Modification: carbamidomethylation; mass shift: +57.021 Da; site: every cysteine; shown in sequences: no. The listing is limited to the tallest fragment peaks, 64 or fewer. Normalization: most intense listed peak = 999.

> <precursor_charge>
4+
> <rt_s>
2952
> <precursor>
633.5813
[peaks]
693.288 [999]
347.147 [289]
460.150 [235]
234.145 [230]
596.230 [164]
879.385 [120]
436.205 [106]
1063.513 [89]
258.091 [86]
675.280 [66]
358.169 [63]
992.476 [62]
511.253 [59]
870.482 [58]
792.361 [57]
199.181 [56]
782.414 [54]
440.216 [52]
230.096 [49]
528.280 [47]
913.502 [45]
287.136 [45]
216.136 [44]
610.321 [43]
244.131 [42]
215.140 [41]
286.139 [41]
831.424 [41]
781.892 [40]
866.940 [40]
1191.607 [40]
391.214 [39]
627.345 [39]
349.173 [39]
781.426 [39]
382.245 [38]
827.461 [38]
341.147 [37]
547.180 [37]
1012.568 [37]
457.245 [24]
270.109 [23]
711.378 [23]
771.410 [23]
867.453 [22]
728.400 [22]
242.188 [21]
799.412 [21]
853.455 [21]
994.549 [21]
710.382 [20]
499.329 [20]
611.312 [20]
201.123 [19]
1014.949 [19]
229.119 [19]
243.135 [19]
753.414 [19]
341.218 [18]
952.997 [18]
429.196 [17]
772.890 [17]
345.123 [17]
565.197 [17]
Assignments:
- 201.123: internal VT
- 215.140: internal EL-CO
- 216.136: y2-H2O
- 229.119: internal ID
- 230.096: internal PC-CO
- 234.145: y2
- 242.188: internal LK
- 243.135: internal EL
- 244.131: internal TAA
- 258.091: internal PC
- 286.139: b3
- 287.136: internal DK[+43.0058]
- 345.123: internal PCS
- 347.147: y6 2+
- 349.173: y3
- 391.214: b8-H2O 2+
- 429.196: internal AVEE
- 436.205: y4
- 440.216: b4-NH3
- 457.245: b4
- 460.150: internal PCSD
- 511.253: b5-NH3
- 528.280: b5
- 547.180: internal PCSDS
- 596.230: y5
- 610.321: b6-NH3
- 627.345: b6
- 675.280: y6-H2O
- 693.288: y6
- 710.382: b7-H2O
- 711.378: b7-NH3
- 728.400: b7
- 772.890: y14-H2O 2+
- 781.426: b8-H2O
- 781.892: y14 2+
- 782.414: b8-NH3
- 792.361: y7
- 831.424: y15 2+
- 853.455: b9-NH3
- 866.940: y16 2+
- 870.482: b9
- 879.385: y8
- 952.997: y18 2+
- 992.476: y9
- 1063.513: y10
- 1191.607: y11
Peptide call: GIDK[+43.0058]AVTAAVEELKALSVPCSDSK
Estimated probability: 0.80
Next best: [+43.0058]-GIDKAVTAAVEELKALSVPCSDSK 0.10
The fragments leave the site open.
Precursor neutral mass: 2530.296 Da

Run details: The protein sample was treated with trypsin for digestion. The fragmentation method was HCD, and the measurements were made on Q Exactive.